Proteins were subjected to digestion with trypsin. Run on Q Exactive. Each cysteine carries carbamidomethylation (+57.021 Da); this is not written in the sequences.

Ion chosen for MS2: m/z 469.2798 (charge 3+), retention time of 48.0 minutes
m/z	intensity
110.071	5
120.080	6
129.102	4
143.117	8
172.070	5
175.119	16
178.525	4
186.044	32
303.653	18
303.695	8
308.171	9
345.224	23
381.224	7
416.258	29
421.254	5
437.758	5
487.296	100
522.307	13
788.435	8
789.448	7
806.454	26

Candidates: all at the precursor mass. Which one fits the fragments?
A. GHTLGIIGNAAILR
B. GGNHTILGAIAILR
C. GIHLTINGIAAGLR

Best fit: C

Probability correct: 99%
Annotated peaks: 487.30 y5; 416.26 y4; 806.45 b8; 345.22 y3; 175.12 y1; 522.31 b5; 308.17 b3; 788.44 b8-H2O; 143.12 a2; 421.25 b4; 110.07 imm. H; 172.07 internal NG